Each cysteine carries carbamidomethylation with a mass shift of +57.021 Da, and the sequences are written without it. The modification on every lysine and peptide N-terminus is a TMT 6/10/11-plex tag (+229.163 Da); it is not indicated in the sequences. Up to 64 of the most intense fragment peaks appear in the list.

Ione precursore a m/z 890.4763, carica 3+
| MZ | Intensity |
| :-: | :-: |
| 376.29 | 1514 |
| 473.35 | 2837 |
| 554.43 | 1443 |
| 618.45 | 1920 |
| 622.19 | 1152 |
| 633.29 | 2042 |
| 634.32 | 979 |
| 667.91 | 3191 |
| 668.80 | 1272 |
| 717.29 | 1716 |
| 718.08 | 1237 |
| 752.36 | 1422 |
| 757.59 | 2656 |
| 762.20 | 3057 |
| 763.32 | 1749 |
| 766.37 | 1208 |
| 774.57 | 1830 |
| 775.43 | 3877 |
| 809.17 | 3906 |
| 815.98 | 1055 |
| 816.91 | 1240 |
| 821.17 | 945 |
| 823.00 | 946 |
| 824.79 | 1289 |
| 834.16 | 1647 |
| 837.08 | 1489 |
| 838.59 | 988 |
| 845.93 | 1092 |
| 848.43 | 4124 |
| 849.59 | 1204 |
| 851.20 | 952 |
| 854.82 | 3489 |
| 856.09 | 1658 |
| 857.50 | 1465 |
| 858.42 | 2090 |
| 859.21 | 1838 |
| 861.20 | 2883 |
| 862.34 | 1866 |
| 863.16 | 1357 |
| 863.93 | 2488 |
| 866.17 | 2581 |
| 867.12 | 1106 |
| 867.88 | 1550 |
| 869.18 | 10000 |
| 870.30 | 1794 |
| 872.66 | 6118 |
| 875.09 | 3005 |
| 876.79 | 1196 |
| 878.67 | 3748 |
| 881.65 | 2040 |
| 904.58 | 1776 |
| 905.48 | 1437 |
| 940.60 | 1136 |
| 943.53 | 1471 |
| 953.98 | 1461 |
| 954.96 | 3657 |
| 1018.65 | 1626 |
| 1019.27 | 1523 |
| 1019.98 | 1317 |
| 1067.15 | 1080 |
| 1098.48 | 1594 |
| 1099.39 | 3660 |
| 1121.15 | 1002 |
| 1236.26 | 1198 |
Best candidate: NVQALTHNQVVDM(+15.99)LVECPK
Probability: 99%
Modified residues: oxidation on M13; Formula: C109[13C]8H195N29[15N]2O35S2; Error: -0.4 ppm; Explained intensity: 29%; Cleavages seen: 10 of 18; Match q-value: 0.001; Stretches of unproven order: N1-N8, D12-M13
Annotation:
  376.29 y(1)
  473.35 y(2)
  554.43 b(8)(2+)
  618.45 b(9)(2+)
  633.29 y(3)
  634.32 y(3) isotope
  667.91 b(10)(2+)
  717.29 b(11)(2+)
  762.20 y(4)
  763.32 y(4) isotope
  848.43 b(13)(2+)
  861.20 y(5)
  862.34 y(5) isotope
  954.96 b(15)(2+)
  1019.27 b(16)(2+)
  1099.39 b(17)(2+)

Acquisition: Material from Homo sapiens was analysed. Conditions of this sample: run type: fraction series; material: hiPSC-derived pancreatic endocrine cells and adult pancreatic islets (mixed in TMT pool); extract: basic pH reversed-phase peptide fraction. Protease used: trypsin. Fragmentation: CID; instrument: Orbitrap Fusion. Fragment masses are of low resolution, good to about 0.5 m/z.